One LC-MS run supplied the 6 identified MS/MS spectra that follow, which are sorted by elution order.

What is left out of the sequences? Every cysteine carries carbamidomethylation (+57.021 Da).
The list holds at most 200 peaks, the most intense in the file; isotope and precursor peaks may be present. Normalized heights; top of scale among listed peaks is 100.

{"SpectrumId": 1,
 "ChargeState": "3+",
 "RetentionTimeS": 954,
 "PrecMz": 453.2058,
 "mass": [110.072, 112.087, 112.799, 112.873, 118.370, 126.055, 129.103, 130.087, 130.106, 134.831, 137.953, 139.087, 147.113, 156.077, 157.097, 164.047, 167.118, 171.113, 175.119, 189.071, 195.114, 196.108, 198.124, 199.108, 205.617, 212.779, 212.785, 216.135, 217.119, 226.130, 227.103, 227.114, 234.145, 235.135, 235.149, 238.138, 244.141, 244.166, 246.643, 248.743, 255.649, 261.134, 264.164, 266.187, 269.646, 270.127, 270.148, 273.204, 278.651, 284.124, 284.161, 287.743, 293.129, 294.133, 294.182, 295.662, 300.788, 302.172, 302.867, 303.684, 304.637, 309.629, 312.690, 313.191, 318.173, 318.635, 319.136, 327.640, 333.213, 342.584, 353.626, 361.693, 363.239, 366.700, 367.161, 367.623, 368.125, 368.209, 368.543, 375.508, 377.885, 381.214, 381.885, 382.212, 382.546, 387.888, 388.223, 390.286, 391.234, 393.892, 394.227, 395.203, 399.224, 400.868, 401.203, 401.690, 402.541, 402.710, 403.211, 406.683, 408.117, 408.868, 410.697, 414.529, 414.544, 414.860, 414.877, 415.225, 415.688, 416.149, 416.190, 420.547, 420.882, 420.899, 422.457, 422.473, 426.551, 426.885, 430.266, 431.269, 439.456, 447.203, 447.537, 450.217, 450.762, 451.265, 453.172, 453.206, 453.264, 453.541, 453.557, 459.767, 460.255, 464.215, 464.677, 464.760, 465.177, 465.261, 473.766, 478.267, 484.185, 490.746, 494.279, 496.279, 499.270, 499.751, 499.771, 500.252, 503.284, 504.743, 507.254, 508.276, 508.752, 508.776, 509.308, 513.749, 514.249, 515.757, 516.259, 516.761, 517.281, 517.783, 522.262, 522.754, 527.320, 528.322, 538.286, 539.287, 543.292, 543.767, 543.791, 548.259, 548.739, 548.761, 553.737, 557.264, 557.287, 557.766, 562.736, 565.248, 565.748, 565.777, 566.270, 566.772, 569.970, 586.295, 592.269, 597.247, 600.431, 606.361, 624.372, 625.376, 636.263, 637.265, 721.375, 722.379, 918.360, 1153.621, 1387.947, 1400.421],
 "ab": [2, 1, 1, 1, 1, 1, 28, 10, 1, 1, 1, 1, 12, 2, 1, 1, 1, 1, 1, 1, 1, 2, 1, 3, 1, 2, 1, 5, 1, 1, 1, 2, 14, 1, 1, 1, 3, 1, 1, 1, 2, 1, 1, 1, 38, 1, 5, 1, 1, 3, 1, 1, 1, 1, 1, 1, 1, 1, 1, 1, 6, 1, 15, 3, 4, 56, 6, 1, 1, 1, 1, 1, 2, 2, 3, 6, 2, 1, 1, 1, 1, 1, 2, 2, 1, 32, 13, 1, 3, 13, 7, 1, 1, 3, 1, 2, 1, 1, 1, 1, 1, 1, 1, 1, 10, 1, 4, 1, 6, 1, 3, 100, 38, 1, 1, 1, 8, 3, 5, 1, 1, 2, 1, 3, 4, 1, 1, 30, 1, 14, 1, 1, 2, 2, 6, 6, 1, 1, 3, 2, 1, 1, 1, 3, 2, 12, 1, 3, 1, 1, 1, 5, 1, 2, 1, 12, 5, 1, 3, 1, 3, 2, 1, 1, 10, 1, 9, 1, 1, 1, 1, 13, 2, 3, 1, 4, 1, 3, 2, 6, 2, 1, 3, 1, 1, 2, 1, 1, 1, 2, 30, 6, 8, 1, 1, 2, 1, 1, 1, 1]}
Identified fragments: y1 +K = 147.113 | y2 +S = 234.145 | y3 +V = 333.213 | y4 +P = 430.266 | y5 +P = 527.320 | y5(2+) = 264.164 | y6 +P = 624.372 | y6(2+) = 312.690 | b2 +SR = 244.141 | b4(2+) +S(ph)R = 284.124 | b5(2+) +S(ph) = 367.623 | b6(2+) +P = 416.149 | b7(2+) +P = 464.677 | b9(2+) +PV = 562.736 | y1-18 = 129.103 | y1-17 = 130.087 | y2-18 = 216.135 | y2-17 = 217.119 | y5-18 = 509.308 | y5-17(2+) = 255.649 | y6-18 = 606.361 | y6-18(2+) = 303.684 | y9-98(2+) = 508.752 | y9-18(2+) = 548.739 | b2-18 = 226.130 | b2-17 = 227.114 | b4-98(2+) = 235.135 | b5-98 = 636.263 | b5-98(2+) = 318.635 | b6-98(2+) = 367.161 | b7-98(2+) = 415.688 | b8-98(2+) = 464.215 | b9-98(2+) = 513.749 | b9-18(2+) = 553.737 | b10-98(2+) = 557.264 | b10-18(2+) = 597.247 | precursor-98(3+) = 420.547 | precursor-18(3+) = 447.203 | precursor(3+) = 453.206 | int PP-28 = 167.118 | int PP = 195.114 | int PVS = 284.161 | int PPV = 294.182 | int PPVS = 381.214 | int PPPV = 391.234 | int PPPVS = 478.267 | imm. R-17 = 112.087 | y1-18 iso1 = 130.106 | y2 iso1 = 235.149 | y6(2+) iso1 = 313.191 | b5-98(2+) iso1 = 319.136 | b5(2+) iso1 = 368.125 | b7-98(2+) iso1 = 416.190 | precursor-98(3+) iso1 = 420.882 | y4 iso1 = 431.269 | precursor-18(3+) iso1 = 447.537 | precursor(3+) iso1 = 453.541 | b7(2+) iso1 = 465.177 | b9-98(2+) iso1 = 514.249 | y5 iso1 = 528.322 | b10-98(2+) iso1 = 557.766 | y6 iso1 = 625.376 | b5-98 iso1 = 637.265
Sequences that fit:
#1 SRS(ph)RS(ph)PPPVSK | 95%
Monoisotopic mass: 1356.5952 Da

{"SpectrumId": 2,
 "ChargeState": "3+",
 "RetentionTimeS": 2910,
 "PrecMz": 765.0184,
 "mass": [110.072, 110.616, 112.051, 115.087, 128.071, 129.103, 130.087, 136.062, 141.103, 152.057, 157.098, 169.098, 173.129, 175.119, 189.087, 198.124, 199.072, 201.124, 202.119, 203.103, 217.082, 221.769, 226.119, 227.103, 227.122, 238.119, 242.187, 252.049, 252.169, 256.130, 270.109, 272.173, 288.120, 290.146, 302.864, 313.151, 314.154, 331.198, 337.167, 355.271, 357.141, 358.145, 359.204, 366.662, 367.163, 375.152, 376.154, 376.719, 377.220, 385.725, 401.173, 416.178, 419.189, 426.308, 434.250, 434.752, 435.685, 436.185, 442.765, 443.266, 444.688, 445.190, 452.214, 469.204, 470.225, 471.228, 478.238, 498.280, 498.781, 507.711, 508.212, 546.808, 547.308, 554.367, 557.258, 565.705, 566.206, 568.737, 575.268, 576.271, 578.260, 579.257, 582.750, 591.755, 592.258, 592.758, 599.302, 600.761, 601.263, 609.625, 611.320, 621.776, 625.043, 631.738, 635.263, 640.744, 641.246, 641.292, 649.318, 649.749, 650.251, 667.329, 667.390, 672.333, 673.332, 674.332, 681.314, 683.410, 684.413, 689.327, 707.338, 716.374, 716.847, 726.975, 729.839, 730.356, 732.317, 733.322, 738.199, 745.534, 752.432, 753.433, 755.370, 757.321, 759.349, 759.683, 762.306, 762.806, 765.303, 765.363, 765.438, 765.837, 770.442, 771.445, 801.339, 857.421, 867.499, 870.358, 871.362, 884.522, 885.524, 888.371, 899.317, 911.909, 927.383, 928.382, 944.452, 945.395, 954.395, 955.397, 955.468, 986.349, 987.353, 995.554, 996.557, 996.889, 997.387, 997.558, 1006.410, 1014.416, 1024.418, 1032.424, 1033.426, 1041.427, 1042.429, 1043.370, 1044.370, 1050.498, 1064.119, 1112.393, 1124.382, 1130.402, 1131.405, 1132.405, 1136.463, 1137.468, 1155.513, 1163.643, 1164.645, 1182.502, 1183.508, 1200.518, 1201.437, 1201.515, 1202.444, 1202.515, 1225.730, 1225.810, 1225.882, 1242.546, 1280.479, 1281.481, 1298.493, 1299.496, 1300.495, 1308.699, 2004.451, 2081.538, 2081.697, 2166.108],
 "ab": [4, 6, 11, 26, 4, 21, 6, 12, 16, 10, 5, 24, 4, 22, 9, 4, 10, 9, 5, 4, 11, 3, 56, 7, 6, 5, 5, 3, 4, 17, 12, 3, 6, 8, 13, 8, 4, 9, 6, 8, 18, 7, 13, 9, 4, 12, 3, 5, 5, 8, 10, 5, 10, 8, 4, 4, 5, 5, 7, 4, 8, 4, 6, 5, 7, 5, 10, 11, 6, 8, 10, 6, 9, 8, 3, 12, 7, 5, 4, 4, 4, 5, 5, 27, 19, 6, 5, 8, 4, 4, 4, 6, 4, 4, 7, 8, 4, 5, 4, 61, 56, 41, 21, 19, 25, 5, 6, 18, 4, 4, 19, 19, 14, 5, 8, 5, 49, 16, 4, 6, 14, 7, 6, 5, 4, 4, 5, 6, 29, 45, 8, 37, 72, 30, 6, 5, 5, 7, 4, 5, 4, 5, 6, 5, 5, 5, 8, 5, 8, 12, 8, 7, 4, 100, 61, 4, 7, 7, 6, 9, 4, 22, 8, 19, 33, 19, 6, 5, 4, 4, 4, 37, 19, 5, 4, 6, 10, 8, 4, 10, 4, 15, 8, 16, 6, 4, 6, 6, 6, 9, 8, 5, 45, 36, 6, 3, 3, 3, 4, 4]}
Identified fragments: y1 +R = 175.119 | y2 +D = 290.146 | y3 +E = 419.189 | y5 +SE = 635.263 | y6 +P = 732.317 | y6(2+) = 366.662 | y7 +S(ph) = 899.317 | y8 +S = 986.349 | y9 +G = 1043.370 | y10 +S = 1130.402 | y10(2+) = 565.705 | y11 +A = 1201.437 | y12 +P = 1298.493 | y12(2+) = 649.749 | y14(2+) +PQ = 762.306 | b2 +KL = 242.187 | b3 +I = 355.271 | b4 +A = 426.308 | b6 +GA = 554.367 | b7 +E = 683.410 | b8 +S = 770.442 | b8(2+) = 385.725 | b9 +P = 867.499 | b9(2+) = 434.250 | b10 +Q = 995.554 | b10(2+) = 498.280 | b11(2+) +P = 546.808 | b12 +A = 1163.643 | y7-98 = 801.339 | y8-98 = 888.371 | y8-98(2+) = 444.688 | y9-98 = 945.395 | y10-98 = 1032.424 | y10-18 = 1112.393 | y12-98 = 1200.518 | y12-18 = 1280.479 | y12-98(2+) = 600.761 | y12-18(2+) = 640.744 | b8-18 = 752.432 | b8-18(2+) = 376.719 | precursor-17(3+) = 759.349 | int PA-28 = 141.103 | int PA = 169.098 | int ES-28 = 189.087 | int PQ-28 = 198.124 | int ES-18 = 199.072 | int ES = 217.082 | int PQ = 226.119 | int PAS-18 = 238.119 | int PAS = 256.130 | int AES-18 = 270.109 | int AES = 288.120 | int SPQ = 313.151 | int PQ iso1 = 227.122 | int SPQ iso1 = 314.154 | y6(2+) iso1 = 367.163 | b9(2+) iso1 = 434.752 | y8-98(2+) iso1 = 445.190 | b10(2+) iso1 = 498.781 | y10(2+) iso1 = 566.206 | y12-98(2+) iso1 = 601.263 | y12-18(2+) iso1 = 641.246 | y12(2+) iso1 = 650.251 | b7 iso1 = 684.413 | y6 iso1 = 733.322 | b8-18 iso1 = 753.433 | precursor-17(3+) iso1 = 759.683 | y14(2+) iso1 = 762.806 | b8 iso1 = 771.445 | y8 iso1 = 987.353 | b10 iso1 = 996.557 | b10 iso2 = 997.558 | y10-98 iso1 = 1033.426 | y9 iso1 = 1044.370 | y10 iso1 = 1131.405 | y10 iso2 = 1132.405 | b12 iso1 = 1164.645 | y12-98 iso1 = 1201.515 | y11 iso1 = 1202.444 | y12-98 iso2 = 1202.515 | y12-18 iso1 = 1281.481 | y12 iso1 = 1299.496 | y12 iso2 = 1300.495
Sequences that fit:
#1 KLIAGAESPQPASGSS(ph)PSEEDR | 99%
Monoisotopic mass: 2292.0271 Da

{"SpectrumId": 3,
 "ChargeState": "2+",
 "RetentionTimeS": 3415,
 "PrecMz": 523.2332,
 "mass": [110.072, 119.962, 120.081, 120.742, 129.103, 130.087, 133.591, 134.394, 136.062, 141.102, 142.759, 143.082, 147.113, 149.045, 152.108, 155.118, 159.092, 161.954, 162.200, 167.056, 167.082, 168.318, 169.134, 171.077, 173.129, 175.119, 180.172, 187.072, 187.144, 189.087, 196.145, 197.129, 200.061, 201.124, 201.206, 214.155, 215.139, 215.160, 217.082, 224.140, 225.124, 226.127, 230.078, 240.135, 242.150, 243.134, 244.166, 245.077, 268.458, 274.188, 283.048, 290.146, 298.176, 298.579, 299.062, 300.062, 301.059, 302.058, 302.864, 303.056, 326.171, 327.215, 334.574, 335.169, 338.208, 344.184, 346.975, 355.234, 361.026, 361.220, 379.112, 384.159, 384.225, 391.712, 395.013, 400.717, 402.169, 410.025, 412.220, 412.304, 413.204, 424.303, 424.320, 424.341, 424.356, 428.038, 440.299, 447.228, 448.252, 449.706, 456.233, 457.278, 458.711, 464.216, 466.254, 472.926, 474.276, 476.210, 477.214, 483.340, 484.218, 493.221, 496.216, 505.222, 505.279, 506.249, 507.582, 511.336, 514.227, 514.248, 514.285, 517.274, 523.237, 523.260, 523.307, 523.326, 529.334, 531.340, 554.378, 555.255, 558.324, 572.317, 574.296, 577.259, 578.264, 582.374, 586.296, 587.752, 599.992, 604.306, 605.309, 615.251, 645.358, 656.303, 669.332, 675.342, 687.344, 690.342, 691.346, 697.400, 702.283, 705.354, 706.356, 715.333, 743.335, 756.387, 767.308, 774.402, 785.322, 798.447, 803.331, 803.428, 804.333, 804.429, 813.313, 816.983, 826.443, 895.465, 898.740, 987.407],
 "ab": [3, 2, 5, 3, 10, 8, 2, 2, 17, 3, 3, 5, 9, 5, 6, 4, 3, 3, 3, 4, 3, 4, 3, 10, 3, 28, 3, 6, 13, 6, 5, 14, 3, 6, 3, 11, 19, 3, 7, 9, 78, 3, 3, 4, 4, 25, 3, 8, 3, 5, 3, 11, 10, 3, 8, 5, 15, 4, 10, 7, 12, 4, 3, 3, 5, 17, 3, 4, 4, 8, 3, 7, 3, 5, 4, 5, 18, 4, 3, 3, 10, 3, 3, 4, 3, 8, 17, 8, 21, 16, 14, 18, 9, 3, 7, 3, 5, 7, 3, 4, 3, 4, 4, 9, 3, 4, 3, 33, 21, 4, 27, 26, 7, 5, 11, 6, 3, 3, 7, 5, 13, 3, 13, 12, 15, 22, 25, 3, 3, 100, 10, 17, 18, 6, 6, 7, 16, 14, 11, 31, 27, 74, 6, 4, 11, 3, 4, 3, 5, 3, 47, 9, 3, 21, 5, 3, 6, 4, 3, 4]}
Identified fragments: y1 +R = 175.119 | y2 +V = 274.188 | y3 +S = 361.220 | y4 +S = 448.252 | y5 +S(ph) = 615.251 | y6 +S = 702.283 | y7 +T = 803.331 | y7(2+) = 402.169 | y8(2+) +L = 458.711 | b2 +(ac)-SL = 243.134 | b3 +T = 344.184 | y5-98 = 517.274 | y6-98 = 604.306 | y7-98 = 705.354 | y7-18 = 785.322 | y8-18(2+) = 449.706 | b2-18 = 225.124 | b3-18 = 326.171 | b4-18 = 413.204 | a2 = 215.139 | precursor-18(2+) = 514.227 | precursor(2+) = 523.237 | int TS-18 = 171.077 | int TS = 189.087 | b2-18 iso1 = 226.127 | y6-98 iso1 = 605.309 | y7-98 iso1 = 706.356 | y7 iso1 = 804.333
Sequences that fit:
#1 (ac)-SLTSS(ph)SSVR | 95%
Monoisotopic mass: 1044.4489 Da
Likely also present: QLLLTADDR, 2+, precursor 522.79. Ions: b2 = 242.150 | y2 = 290.146 | b3 = 355.234 | y4 = 476.210 | y5 = 577.259 | y6 = 690.342 | y7 = 803.428

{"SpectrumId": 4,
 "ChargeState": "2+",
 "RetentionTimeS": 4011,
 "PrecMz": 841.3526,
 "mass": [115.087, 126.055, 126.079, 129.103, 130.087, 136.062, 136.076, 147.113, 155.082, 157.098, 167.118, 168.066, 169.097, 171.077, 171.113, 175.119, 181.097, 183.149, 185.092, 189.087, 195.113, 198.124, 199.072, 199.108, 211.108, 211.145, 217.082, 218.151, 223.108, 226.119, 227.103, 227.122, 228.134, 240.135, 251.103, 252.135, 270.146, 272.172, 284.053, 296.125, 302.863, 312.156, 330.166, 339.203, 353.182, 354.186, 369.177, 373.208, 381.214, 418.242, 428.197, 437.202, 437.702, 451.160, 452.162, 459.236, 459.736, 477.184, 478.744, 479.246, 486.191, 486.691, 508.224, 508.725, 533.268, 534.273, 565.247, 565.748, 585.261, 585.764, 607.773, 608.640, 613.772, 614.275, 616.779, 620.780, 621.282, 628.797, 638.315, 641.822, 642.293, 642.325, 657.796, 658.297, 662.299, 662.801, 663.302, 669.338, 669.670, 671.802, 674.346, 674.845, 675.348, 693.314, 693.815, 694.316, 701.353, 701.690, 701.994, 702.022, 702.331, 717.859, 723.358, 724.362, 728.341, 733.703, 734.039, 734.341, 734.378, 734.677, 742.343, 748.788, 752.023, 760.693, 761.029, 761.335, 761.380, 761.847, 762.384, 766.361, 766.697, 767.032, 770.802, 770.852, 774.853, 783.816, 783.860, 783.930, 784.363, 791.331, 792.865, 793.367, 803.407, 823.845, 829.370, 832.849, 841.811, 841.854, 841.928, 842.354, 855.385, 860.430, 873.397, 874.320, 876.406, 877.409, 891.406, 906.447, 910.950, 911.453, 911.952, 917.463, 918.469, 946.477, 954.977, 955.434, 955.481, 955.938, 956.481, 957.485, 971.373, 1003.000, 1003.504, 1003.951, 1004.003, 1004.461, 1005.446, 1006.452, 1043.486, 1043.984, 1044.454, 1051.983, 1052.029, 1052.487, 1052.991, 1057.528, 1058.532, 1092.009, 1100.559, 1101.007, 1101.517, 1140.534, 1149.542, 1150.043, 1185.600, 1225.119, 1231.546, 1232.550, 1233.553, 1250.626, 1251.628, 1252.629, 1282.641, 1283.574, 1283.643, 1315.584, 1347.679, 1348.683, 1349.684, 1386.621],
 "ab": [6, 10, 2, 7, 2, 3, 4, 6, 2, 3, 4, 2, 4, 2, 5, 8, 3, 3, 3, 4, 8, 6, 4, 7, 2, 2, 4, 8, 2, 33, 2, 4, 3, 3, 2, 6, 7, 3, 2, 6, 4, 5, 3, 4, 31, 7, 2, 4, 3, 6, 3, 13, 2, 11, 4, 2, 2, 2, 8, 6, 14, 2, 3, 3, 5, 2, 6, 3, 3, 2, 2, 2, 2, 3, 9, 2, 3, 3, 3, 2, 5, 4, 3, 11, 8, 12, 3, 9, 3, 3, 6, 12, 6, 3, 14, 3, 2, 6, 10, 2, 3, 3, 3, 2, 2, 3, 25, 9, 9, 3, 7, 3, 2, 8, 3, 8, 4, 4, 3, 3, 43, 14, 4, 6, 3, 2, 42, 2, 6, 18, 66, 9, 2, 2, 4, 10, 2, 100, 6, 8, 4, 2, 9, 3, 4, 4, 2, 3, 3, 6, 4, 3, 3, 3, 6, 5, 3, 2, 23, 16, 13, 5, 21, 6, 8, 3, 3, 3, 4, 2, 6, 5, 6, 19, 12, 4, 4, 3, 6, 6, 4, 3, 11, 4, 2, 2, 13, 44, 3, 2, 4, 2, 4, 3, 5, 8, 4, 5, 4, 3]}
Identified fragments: y1 +R = 175.119 | y4 +ATA = 418.242 | y5 +D = 533.268 | y7 +LD = 761.380 | y8 +D = 876.406 | y9 +E = 1005.446 | y11 +PE = 1231.546 | b2 +TP = 199.108 | b3 +A = 270.146 | b4 +T(ph) = 451.160 | y12-98(2+) = 657.796 | y13-98(2+) = 693.314 | b2-18 = 181.097 | b3-18 = 252.135 | b4-98 = 353.182 | a2 = 171.113 | b4-98 iso1 = 354.186 | b4 iso1 = 452.162 | y5 iso1 = 534.273 | y7 iso1 = 762.384 | y8 iso1 = 877.409 | y9 iso1 = 1006.452
Sequences that fit:
#1 TPAT(ph)PEEDLDDATAR | 85%
Monoisotopic mass: 1680.6880 Da

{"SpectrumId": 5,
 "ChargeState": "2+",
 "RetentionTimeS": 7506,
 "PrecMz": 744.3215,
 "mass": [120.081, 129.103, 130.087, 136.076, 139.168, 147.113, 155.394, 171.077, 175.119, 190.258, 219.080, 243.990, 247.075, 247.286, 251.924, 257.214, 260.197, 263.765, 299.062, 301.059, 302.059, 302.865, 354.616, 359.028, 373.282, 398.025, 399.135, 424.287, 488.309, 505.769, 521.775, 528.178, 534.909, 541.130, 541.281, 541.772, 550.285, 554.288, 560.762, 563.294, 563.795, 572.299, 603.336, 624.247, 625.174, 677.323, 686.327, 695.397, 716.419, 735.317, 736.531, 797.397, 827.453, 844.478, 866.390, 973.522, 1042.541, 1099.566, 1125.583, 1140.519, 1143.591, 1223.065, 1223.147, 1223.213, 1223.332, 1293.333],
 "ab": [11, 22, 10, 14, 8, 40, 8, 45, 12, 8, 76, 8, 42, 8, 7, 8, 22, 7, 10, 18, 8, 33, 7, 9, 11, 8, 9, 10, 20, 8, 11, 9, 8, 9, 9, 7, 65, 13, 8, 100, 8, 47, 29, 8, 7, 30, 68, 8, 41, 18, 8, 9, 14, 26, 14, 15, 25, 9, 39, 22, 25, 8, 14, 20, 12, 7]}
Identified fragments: y1 +K = 147.113 | y2 +L = 260.197 | y3 +I = 373.282 | y4 +D = 488.309 | y5 +D = 603.336 | y6 +L = 716.419 | y7 +Q = 844.478 | y8 +E = 973.522 | y9 +S(ph) = 1140.519 | b2 +DM = 247.075 | y1-18 = 129.103 | y1-17 = 130.087 | y7-17 = 827.453 | y9-98 = 1042.541 | y9-98(2+) = 521.775 | y10-98 = 1143.591 | y10-98(2+) = 572.299 | a2 = 219.080 | precursor-18(2+) = 735.317
Sequences that fit:
#1 DMTS(ph)EQLDDILK | 99%
Monoisotopic mass: 1486.6262 Da

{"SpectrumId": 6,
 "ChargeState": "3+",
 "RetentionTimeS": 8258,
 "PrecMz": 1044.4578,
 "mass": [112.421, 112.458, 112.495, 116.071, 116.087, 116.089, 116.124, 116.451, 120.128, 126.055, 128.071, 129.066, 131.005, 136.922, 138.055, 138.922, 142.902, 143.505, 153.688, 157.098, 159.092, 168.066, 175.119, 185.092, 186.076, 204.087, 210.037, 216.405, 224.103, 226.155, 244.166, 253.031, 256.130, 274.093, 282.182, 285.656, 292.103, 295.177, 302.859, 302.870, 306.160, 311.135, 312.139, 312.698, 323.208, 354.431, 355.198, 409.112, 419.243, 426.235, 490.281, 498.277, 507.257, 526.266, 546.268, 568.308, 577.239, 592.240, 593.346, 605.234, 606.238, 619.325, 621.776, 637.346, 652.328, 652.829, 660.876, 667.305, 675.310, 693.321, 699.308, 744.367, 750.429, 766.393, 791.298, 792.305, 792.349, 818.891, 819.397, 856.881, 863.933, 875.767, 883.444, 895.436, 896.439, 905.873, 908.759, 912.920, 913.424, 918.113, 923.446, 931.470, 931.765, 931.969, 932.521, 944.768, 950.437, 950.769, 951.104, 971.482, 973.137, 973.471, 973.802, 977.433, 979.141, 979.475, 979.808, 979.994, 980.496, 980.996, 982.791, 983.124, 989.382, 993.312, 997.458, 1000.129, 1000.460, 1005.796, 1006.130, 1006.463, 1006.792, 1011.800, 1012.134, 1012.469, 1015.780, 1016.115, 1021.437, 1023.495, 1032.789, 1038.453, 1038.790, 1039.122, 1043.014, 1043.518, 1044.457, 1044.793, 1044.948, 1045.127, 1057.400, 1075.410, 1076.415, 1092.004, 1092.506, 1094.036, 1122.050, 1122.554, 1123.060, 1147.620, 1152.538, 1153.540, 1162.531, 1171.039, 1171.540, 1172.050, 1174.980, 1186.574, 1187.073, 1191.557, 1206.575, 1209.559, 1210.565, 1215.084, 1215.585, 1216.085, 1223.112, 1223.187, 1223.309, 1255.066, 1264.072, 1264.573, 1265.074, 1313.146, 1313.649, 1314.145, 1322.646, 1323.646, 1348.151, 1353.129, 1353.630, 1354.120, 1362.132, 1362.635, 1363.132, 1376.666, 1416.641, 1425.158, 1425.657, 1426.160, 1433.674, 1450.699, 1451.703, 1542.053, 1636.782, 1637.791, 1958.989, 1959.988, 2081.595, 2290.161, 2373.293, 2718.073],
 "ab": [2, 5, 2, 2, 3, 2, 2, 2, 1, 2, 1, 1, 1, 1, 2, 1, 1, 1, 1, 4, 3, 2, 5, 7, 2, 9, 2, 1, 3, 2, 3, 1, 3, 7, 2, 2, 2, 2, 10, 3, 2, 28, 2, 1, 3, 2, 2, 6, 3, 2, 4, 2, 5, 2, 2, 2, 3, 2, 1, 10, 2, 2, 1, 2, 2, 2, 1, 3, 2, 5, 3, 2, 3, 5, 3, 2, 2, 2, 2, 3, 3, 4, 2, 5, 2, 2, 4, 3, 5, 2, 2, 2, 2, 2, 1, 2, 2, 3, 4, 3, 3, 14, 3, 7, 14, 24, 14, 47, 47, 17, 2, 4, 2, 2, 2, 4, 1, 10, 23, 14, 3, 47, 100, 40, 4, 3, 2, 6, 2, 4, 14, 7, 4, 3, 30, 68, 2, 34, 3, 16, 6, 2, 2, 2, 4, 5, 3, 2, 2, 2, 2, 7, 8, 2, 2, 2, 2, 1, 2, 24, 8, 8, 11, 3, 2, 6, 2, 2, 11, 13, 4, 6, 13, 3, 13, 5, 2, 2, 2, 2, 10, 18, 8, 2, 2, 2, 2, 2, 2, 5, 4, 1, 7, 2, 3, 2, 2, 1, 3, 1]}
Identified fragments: y1 +R = 175.119 | y2 +M = 306.160 | y3 +L = 419.243 | y4 +A = 490.281 | y5 +E = 619.325 | y6 +F = 766.393 | y7 +E = 895.436 | y8 +Q = 1023.495 | y9 +E = 1152.538 | y10 +G = 1209.559 | y11 +I = 1322.646 | y12 +Q = 1450.699 | y13 +W = 1636.782 | y13(2+) = 818.891 | y15(2+) +PK = 931.470 | y16 +P = 1958.989 | y16(2+) = 979.994 | y18(2+) +GS(ph) = 1092.004 | y20(2+) +GT = 1171.039 | y22(2+) +GE = 1264.072 | y24(2+) +PV = 1362.132 | b2 +SP = 185.092 | b4 +GS(ph) = 409.112 | b6 +PV = 605.234 | b8 +GE = 791.298 | y10-18 = 1191.557 | y12-17 = 1433.674 | y16-17(2+) = 971.482 | y20-98(2+) = 1122.050 | y20-17(2+) = 1162.531 | y21-98(2+) = 1186.574 | y22-98(2+) = 1215.084 | y22-18(2+) = 1255.066 | y24-98(2+) = 1313.146 | y24-18(2+) = 1353.129 | y26-98(2+) = 1425.158 | b3-18 = 224.103 | b4-98 = 311.135 | b6-98 = 507.257 | b8-98 = 693.321 | b12-98 = 1075.410 | b15-98(2+) = 699.308 | b16-98(2+) = 792.349 | b18-98(2+) = 912.920 | b22-17(2+) = 1174.980 | a2 = 157.098 | a6 = 577.239 | precursor-98(3+) = 1011.800 | precursor-18(3+) = 1038.453 | precursor-17(3+) = 1038.790 | precursor(3+) = 1044.457 | int PK = 226.155 | int PPK = 323.208 | int PPKWQ = 637.346 | int PPKWQI = 750.429 | imm. W = 159.092 | b4-98 iso1 = 312.139 | b6 iso1 = 606.238 | b8 iso1 = 792.305 | y13(2+) iso1 = 819.397 | y7 iso1 = 896.439 | b18-98(2+) iso1 = 913.424 | y15(2+) iso1 = 931.969 | y16(2+) iso1 = 980.496 | y16(2+) iso2 = 980.996 | precursor-98(3+) iso1 = 1012.134 | precursor-98(3+) iso2 = 1012.469 | precursor-17(3+) iso1 = 1039.122 | precursor(3+) iso1 = 1044.793 | precursor(3+) iso2 = 1045.127 | b12-98 iso1 = 1076.415 | y18(2+) iso1 = 1092.506 | y20-98(2+) iso1 = 1122.554 | y20-98(2+) iso2 = 1123.060 | y9 iso1 = 1153.540 | y20(2+) iso1 = 1171.540 | y20(2+) iso2 = 1172.050 | y21-98(2+) iso1 = 1187.073 | y10 iso1 = 1210.565 | y22-98(2+) iso1 = 1215.585 | y22-98(2+) iso2 = 1216.085 | y22(2+) iso1 = 1264.573 | y22(2+) iso2 = 1265.074 | y24-98(2+) iso1 = 1313.649 | y24-98(2+) iso2 = 1314.145 | y11 iso1 = 1323.646 | y24-18(2+) iso1 = 1353.630 | y24(2+) iso1 = 1362.635 | y24(2+) iso2 = 1363.132 | y26-98(2+) iso1 = 1425.657 | y26-98(2+) iso2 = 1426.160 | y12 iso1 = 1451.703 | y13 iso1 = 1637.791 | y16 iso1 = 1959.988
Sequences that fit:
#1 SPGS(ph)PVGEGTGS(ph)PPKWQIGEQEFEALMR | 90%
Monoisotopic mass: 3130.3508 Da

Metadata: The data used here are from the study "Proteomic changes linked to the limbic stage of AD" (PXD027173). Sampled organism(s): Homo sapiens. The protease here was trypsin. Instrument = Q Exactive HF; fragmentation = HCD.